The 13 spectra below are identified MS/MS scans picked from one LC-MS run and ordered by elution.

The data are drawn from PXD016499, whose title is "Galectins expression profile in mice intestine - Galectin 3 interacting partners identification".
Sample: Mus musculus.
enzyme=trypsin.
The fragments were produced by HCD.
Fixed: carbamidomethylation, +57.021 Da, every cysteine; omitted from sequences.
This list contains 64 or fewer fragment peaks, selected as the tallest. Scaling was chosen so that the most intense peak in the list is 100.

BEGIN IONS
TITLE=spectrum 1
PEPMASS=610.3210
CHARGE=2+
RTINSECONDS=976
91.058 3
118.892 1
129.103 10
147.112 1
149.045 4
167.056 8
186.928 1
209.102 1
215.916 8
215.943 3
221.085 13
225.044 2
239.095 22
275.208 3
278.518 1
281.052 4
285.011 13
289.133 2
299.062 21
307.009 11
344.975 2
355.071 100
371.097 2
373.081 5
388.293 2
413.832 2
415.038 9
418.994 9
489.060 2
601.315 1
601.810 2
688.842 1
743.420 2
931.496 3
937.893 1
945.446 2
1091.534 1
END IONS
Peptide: KCSTPEEIKK - 0.90
Peaks accounted for:
129.103,y1-H2O
147.112,y1
275.208,y2
289.133,b2
388.293,y3
601.315,prec-H2O 2+
601.810,prec-NH3 2+
743.420,y6
931.496,y8
945.446,b8
1091.534,y9

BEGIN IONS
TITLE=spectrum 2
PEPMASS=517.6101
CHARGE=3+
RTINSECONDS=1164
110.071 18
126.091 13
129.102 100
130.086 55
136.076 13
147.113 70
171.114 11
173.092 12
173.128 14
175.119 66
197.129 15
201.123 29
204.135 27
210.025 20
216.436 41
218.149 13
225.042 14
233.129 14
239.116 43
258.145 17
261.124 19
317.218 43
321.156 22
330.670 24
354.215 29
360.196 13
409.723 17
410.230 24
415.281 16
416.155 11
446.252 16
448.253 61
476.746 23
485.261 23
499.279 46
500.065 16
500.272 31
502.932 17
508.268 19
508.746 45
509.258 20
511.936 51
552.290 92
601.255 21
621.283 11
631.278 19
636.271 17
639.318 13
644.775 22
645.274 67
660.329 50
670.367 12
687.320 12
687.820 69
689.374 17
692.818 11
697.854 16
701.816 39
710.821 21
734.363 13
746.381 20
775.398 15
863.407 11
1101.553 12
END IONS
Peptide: RHRPSTGVPDSSVR - 0.90
Peaks accounted for:
110.071,H immonium
175.119,y1
258.145,int(TGV)
330.670,y6 2+
446.252,b8 2+
448.253,y4
511.936,prec-NH3 3+
552.290,b10 2+
639.318,b12 2+
660.329,y6
697.854,y13 2+
775.398,b7-NH3
1101.553,y11

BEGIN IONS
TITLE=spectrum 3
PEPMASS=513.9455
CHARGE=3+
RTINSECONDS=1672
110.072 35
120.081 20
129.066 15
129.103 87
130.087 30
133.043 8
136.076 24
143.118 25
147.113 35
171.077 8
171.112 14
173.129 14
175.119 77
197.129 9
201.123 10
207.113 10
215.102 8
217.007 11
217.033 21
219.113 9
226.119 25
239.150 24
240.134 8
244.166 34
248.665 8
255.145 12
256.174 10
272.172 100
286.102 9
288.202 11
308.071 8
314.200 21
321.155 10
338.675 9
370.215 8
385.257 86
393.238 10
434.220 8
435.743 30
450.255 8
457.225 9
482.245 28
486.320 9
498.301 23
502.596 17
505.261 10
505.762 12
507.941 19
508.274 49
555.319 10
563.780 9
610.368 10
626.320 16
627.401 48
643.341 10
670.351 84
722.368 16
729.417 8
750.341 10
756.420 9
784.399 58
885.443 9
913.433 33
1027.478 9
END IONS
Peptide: VRIEGDNENKLPR - 0.99
Peaks accounted for:
175.119,y1
239.150,b2-NH3
248.665,y4-NH3 2+
255.145,y2-NH3
256.174,b2
272.172,y2
314.200,y5 2+
370.215,y6-NH3 2+
385.257,y3
435.743,y7 2+
457.225,b8 2+
498.301,b4
507.941,prec-H2O 3+
508.274,prec-NH3 3+
555.319,b5
610.368,y5-NH3
626.320,b11-NH3 2+
627.401,y5
670.351,b6
784.399,b7
885.443,a8
913.433,b8
1027.478,b9

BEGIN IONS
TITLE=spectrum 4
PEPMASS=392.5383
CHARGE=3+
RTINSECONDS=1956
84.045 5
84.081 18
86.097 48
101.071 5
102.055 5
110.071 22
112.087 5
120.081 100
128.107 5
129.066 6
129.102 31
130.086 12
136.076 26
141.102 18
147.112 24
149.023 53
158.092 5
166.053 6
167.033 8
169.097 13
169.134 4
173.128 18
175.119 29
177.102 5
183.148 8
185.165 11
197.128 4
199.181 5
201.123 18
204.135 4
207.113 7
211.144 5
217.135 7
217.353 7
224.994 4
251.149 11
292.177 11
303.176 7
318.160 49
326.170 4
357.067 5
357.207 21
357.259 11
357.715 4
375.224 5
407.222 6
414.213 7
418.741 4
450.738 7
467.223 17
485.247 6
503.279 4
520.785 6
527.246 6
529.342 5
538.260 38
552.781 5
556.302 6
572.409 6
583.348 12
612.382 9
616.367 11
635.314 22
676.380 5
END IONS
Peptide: AGFSHM[Oxidation]LIQR - 0.99
Peaks accounted for:
84.045,Q-NH3 immonium
86.097,L/I immonium
101.071,a2
110.071,H immonium
112.087,R-NH3 immonium
120.081,F immonium
129.066,b2
158.092,y1-NH3
175.119,y1
303.176,y2
375.224,y6-CH4SO 2+
407.222,y6 2+
418.741,y7-CH4SO 2+
450.738,y7 2+
520.785,y9-CH4SO 2+
529.342,y4
552.781,y9 2+
612.382,y5-CH4SO
676.380,y5

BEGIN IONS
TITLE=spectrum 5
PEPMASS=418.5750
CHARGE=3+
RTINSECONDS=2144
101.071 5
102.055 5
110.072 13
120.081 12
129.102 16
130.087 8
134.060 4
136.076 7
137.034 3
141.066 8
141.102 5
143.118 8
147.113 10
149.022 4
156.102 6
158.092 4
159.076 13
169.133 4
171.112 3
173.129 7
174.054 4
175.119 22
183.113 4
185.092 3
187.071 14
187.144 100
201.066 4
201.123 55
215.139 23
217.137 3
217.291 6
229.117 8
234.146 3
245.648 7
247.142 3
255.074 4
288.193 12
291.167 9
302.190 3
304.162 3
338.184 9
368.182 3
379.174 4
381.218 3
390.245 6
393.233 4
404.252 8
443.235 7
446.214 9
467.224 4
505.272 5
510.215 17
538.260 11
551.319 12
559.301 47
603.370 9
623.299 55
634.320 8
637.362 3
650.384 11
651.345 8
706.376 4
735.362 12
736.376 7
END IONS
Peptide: HRVPLLAEYR - 0.99
Peaks accounted for:
102.055,E immonium
110.072,H immonium
136.076,Y immonium
158.092,y1-NH3
175.119,y1
245.648,b4 2+
302.190,b5 2+
338.184,y2
393.233,b3
467.224,y3
538.260,y4
603.370,b5
634.320,y5-NH3
651.345,y5
Probable second peptide in the scan: GEVFIGSK (2+), giving y1 147.113, b2 187.071, y2 234.146, y3 291.167, y4 404.252, y5 551.319, y6 650.384

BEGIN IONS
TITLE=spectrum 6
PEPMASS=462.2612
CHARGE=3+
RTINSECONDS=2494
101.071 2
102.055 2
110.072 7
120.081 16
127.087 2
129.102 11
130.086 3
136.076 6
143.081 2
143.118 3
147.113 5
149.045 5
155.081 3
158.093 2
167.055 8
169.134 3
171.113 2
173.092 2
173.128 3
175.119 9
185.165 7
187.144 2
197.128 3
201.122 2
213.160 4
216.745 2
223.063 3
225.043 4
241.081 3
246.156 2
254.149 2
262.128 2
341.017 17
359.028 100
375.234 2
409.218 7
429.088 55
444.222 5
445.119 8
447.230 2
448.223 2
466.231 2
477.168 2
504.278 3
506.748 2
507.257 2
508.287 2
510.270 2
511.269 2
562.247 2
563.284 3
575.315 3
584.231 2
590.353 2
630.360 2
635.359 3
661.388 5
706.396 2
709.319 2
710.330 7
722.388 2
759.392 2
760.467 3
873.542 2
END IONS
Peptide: EEGPVLVADTVKK - 0.90
Peaks accounted for:
102.055,a1
129.102,y1-H2O
130.086,y1-NH3
147.113,y1
241.081,b2-H2O
590.353,y5
661.388,y6
760.467,y7
873.542,y8

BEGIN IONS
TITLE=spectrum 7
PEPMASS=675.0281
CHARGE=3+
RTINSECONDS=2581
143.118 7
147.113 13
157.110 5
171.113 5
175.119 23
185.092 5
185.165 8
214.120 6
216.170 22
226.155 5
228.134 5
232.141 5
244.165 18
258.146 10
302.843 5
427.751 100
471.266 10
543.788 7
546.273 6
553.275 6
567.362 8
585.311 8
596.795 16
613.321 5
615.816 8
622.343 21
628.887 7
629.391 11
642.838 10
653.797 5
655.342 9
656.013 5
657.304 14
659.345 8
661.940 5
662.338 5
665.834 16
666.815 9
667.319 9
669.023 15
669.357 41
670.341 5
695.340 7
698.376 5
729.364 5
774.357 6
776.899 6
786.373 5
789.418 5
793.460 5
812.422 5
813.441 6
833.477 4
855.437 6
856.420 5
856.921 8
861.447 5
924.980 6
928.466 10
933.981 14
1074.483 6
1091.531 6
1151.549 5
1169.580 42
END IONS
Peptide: RPSILPESSSDLRNPAAGR - 0.90
Peaks accounted for:
157.110,y1-H2O
175.119,y1
185.092,int(PS)
232.141,y2
427.751,y8 2+
471.266,y5
567.362,b5
585.311,y6
615.816,y12 2+
669.023,prec-H2O 3+
669.357,prec-NH3 3+
776.899,b14 2+
793.460,b7
924.980,b18 2+
933.981,y18 2+
1169.580,b11

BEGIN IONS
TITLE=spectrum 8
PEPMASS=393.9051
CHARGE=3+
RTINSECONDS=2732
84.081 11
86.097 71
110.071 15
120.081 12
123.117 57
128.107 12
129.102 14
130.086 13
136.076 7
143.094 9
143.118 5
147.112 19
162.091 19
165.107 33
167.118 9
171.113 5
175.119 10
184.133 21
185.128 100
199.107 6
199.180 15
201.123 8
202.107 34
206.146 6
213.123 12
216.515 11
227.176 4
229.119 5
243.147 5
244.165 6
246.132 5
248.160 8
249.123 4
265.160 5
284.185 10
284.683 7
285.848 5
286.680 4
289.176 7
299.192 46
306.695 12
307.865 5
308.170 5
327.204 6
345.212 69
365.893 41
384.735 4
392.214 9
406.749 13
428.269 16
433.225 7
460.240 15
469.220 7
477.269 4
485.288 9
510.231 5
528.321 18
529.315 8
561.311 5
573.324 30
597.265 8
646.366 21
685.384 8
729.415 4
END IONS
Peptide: IIAVHPQFVR - 0.90
Peaks accounted for:
86.097,L/I immonium
110.071,H immonium
120.081,F immonium
175.119,y1
199.180,a2
227.176,b2
392.214,y6 2+
477.269,y8 2+
646.366,y5

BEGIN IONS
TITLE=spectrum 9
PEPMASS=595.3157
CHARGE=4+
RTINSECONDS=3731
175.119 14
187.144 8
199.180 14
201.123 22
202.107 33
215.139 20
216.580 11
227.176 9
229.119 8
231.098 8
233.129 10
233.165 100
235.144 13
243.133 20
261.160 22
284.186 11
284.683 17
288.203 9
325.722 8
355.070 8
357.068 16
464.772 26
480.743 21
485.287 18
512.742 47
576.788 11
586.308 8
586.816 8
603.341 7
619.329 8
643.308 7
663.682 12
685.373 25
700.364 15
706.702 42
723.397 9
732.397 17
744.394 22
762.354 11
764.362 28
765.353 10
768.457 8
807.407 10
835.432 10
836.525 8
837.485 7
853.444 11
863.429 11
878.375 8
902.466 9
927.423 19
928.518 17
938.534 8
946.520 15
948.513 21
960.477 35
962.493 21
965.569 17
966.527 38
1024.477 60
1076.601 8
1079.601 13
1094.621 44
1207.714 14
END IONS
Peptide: FLEEEVRPLLKPYGNEM[Oxidation]AVK - 0.90
Peaks accounted for:
233.165,a2
261.160,b2
480.743,y9-CH4SO 2+
512.742,y9 2+
576.788,y10 2+
663.682,y17 3+
700.364,y7-CH4SO
706.702,y18 3+
744.394,y19 3+
764.362,y7
863.429,y8-CH4SO
927.423,y8
960.477,y9-CH4SO
1024.477,y9

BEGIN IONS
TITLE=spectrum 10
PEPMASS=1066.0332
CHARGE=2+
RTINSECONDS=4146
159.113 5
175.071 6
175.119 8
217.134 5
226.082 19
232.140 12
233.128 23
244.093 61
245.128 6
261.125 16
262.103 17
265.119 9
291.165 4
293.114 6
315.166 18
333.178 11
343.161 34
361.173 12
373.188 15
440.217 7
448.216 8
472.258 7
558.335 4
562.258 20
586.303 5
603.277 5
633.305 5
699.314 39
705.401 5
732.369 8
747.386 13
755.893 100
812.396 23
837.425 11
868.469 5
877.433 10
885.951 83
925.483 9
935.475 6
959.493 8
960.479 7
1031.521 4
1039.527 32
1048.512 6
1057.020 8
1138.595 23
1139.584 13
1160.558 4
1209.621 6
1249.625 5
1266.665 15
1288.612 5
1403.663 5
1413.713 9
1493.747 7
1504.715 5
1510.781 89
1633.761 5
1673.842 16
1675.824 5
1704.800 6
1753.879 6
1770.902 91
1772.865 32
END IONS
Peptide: SSSVPYPFQVNLLHNSEGR - 0.99
Peaks accounted for:
175.071,b2
175.119,y1
217.134,int(PF-CO)
232.140,y2
233.128,int(PY-CO)
244.093,b3-H2O
245.128,int(PF)
261.125,int(PY)
262.103,b3
333.178,a4
343.161,b4-H2O
361.173,b4
373.188,int(PFQ)
440.217,b5-H2O
448.216,y4
472.258,int(PFQV)
562.258,y5
603.277,b6-H2O
633.305,int(PYPFQ)
699.314,y6
732.369,int(PYPFQV)
747.386,y13-NH3 2+
755.893,y13 2+
812.396,y7
837.425,y14 2+
877.433,b16-NH3 2+
885.951,b16 2+
925.483,y8
935.475,y16 2+
1039.527,y9
1057.020,prec-H2O 2+
1138.595,y10
1249.625,y11-NH3
1266.665,y11
1413.713,y12
1493.747,y13-NH3
1510.781,y13
1673.842,y14
1753.879,b16-NH3
1770.902,b16

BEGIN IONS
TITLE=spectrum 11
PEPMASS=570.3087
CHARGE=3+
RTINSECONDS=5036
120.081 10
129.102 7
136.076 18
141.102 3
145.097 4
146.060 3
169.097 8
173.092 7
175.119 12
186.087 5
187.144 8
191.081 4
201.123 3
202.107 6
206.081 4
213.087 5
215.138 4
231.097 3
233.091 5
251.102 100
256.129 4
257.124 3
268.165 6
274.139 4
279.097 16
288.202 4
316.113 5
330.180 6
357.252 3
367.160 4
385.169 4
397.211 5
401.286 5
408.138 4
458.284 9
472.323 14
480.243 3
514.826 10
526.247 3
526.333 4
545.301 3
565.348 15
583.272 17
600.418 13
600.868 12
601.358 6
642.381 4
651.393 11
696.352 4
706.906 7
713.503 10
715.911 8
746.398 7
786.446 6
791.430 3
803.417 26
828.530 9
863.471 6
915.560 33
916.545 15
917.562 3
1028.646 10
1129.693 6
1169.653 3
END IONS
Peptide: DYETATLSDIKALIR - 0.99
Peaks accounted for:
136.076,Y immonium
145.097,int(TA-CO)
173.092,int(TA)
175.119,y1
187.144,int(TL-CO)
201.123,int(LS)
213.087,int(ET-H2O)
215.138,int(TL)
231.097,int(ET)
251.102,a2
256.129,int(TAT-H2O)
274.139,int(TAT)
279.097,b2
288.202,y2
357.252,y6 2+
401.286,y3
408.138,b3
458.284,y8 2+
472.323,y4
514.826,y9 2+
565.348,y10 2+
600.418,y5
600.868,y11 2+
642.381,y12-H2O 2+
651.393,y12 2+
706.906,y13-H2O 2+
713.503,y6
715.911,y13 2+
828.530,y7
915.560,y8
1028.646,y9
1129.693,y10

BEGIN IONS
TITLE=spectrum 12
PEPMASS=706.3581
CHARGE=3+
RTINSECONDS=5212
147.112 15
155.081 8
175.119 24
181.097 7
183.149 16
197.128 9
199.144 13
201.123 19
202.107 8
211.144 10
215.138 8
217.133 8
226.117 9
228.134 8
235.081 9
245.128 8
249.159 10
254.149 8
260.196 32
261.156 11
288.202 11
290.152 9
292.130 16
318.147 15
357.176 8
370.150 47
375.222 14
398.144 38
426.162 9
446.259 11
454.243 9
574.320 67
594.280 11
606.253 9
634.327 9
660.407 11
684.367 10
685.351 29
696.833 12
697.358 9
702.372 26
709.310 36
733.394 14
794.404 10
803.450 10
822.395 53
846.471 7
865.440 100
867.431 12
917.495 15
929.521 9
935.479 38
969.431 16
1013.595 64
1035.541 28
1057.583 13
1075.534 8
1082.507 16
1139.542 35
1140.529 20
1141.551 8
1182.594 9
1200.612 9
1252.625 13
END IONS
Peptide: IDLDHDLIM[Oxidation]GIYQGAADLK - 0.99
Peaks accounted for:
147.112,y1
201.123,a2
260.196,y2
292.130,int(YQ)
318.147,int(IM[Oxidation]G)
375.222,y3
446.259,y4
574.320,y6
594.280,b5
684.367,y7-H2O
685.351,y7-NH3
702.372,y7
709.310,b6
794.404,a7
822.395,b7
865.440,y8
935.479,b8
1035.541,y10
1075.534,b10-CH4SO
1082.507,b9
1139.542,b10
1182.594,y11
1252.625,b11

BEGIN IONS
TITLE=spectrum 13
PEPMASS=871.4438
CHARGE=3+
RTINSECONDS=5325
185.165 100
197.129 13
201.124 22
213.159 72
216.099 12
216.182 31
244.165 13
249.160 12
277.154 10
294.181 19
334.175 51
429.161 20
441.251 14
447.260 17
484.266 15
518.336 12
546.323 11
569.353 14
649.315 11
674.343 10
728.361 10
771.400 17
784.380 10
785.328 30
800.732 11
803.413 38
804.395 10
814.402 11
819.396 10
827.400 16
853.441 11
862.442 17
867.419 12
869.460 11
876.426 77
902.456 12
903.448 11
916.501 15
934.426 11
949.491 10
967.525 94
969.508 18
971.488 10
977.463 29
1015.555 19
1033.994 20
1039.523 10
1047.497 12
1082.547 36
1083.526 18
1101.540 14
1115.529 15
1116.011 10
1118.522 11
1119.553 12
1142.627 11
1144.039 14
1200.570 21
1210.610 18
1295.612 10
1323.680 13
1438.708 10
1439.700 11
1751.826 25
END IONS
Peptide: LVLGYLSDPSEDLQDPVSDKFFK - 0.99
Peaks accounted for:
185.165,a2
197.129,int(PV)
201.124,int(LS)
213.159,b2
277.154,y2-NH3
294.181,y2
334.175,y5-NH3 2+
429.161,int(DPSE)
441.251,y3
447.260,int(LGYL)
484.266,y8 2+
518.336,a5
546.323,b5
569.353,y4
771.400,y6
784.380,y13 2+
819.396,y14-NH3 2+
853.441,y7-NH3
867.419,y15-H2O 2+
876.426,y15 2+
967.525,y8
977.463,y17 2+
1033.994,y18 2+
1082.547,y9
1115.529,y19 2+
1144.039,y20 2+
1200.570,y21 2+
1210.610,y10
1323.680,y11
1438.708,y12
1439.700,y12 isotope
1751.826,y15